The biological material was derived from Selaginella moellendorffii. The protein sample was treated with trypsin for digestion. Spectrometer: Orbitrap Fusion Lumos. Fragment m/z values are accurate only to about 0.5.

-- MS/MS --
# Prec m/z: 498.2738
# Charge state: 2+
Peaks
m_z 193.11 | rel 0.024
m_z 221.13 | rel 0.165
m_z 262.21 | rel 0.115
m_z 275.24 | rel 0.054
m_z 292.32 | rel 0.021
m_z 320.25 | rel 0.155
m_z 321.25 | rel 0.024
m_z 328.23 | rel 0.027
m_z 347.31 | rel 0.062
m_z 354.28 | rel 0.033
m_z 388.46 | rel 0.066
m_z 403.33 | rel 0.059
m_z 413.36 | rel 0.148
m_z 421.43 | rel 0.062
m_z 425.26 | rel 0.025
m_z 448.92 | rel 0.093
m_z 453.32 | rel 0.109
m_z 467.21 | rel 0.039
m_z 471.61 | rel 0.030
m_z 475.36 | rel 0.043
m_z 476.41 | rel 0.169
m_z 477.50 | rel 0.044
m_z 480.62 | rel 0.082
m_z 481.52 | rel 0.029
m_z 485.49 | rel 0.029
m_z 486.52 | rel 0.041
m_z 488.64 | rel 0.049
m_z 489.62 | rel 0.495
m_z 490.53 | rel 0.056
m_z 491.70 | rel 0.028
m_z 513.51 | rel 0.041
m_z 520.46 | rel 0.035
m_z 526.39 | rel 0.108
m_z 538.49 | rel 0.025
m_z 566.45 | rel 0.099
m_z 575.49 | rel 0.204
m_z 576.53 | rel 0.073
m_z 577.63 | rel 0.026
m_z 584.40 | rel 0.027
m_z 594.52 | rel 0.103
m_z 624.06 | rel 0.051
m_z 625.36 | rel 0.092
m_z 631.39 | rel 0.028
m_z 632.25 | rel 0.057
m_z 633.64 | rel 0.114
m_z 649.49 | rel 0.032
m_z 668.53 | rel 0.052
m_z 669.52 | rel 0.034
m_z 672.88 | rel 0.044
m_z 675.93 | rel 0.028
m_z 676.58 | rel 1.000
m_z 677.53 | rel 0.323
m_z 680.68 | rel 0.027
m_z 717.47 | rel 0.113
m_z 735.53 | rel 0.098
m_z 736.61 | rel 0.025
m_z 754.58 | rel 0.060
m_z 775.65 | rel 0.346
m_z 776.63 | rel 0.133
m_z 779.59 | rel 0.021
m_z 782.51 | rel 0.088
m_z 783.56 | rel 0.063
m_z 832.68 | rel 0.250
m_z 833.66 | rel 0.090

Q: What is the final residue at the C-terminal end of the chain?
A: K = lysine.

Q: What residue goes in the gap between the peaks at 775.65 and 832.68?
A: Measured gap 57.03 versus residue mass 57.02: a match to glycine (G).

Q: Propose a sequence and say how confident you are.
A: YGVTVESIK
P(correct): 99%
Other possibilities: none

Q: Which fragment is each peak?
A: y6+ 676.58, parent-H2O++ 489.62, y7+ 775.65, y6+ M+1 677.53, y8+ 832.68, y5+ 575.49, y4+ 476.41, b2+ 221.13, b3+ 320.25, y7+ M+1 776.63, y8+ M+1 833.66, y5+ M+1 576.53, y3+ 347.31, b4+ 421.43, b4-H2O+ 403.33, y4+ M+1 477.50, b5+ 520.46, b6+ 649.49, b6-H2O+ 631.39, a3+ 292.32

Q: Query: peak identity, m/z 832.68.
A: m/z 832.68 is y8+: the last 8 residues (GVTVESIK), charge 1+.

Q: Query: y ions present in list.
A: y3, y4, y5, y6, y7 and y8.